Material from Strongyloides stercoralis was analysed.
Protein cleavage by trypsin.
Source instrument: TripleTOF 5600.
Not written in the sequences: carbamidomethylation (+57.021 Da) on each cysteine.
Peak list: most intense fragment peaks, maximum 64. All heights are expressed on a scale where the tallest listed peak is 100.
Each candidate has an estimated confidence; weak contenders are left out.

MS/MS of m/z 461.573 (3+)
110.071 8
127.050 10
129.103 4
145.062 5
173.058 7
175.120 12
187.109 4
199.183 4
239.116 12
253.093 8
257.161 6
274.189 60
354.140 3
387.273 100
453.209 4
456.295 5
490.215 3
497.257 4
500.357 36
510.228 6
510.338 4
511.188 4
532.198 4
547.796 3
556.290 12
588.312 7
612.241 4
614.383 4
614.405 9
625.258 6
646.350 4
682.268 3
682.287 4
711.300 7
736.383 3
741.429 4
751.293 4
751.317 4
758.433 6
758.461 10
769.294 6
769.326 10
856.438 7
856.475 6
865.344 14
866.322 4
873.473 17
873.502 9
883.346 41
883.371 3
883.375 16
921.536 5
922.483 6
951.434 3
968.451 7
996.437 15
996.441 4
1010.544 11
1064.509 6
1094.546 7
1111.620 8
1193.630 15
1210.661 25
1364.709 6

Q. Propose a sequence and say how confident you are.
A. GDVTHDGSNLIVR (prob. 99%)

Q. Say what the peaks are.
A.
ion	m/z
y3	387.273
y2	274.189
b9	883.346
y4	500.357
y11	1210.661
y8	873.473
b10	996.437
y11-17	1193.630
b9-18	865.344
y10(2+)	556.290
internal-TH	239.116
y1	175.120
y9	1010.544
b8	769.326
y7	758.461
y5	614.405
internal-HD	253.093
immonium H	110.071
b2	173.058
y8-17	856.438
y10-17	1094.546
a10	968.451
y2-17	257.161
b6	625.258
b5	510.228
a2	145.062
b7	682.287
y7-17	741.429
b8-18	751.293
b9-17	866.322
y9-17(2+)	497.257
internal-DVTH	453.209
b10-17(2+)	490.215
internal-THD	354.140

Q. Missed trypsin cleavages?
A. None.

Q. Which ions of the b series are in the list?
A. b2, b5, b6, b7, b8, b9 and b10.

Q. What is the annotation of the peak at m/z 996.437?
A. The identity of the m/z 996.437 peak is b10: the first 10 residues (GDVTHDGSNL), charge 1+.